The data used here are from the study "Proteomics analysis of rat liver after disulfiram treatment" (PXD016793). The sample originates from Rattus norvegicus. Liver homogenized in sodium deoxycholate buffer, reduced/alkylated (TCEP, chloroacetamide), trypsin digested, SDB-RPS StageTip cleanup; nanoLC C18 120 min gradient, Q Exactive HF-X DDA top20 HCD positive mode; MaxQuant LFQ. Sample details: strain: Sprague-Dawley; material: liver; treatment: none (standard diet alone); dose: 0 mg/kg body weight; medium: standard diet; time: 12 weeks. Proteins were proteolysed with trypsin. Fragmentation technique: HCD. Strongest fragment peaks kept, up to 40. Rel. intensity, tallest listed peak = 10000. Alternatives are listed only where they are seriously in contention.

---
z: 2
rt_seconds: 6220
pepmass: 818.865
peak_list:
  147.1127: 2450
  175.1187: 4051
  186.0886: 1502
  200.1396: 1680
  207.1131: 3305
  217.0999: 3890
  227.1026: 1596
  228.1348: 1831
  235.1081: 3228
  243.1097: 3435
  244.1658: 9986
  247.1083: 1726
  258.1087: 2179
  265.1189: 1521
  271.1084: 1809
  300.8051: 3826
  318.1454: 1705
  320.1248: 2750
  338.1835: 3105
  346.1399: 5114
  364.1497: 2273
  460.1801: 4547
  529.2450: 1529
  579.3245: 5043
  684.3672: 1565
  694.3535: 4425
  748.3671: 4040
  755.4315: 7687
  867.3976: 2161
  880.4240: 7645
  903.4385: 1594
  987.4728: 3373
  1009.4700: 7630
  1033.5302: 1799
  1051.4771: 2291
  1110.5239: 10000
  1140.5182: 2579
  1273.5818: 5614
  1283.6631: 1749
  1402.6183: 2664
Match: FSEYTEWDLQYR [99%]
Elemental formula: C76H101N17O24; Monoisotopic mass: 1635.7205 Da; Share of listed intensity explained: 51%; Protein match: Alpha-mannosidase 2 (Man2a1, P28494); Position in protein: 428-439; Protein's organism: Rattus norvegicus; Observed mass: 1635.715 Da
Labelled peaks:
175.1187	y1
207.1131	a2
217.0999	b2-18
235.1081	b2
247.1083	int. YT-18
265.1189	int. YT
338.1835	y2
346.1399	b3-18
364.1497	b3
579.3245	y4
694.3535	y5
880.4240	y6
1009.4700	y7
1110.5239	y8
1273.5818	y9
1402.6183	y10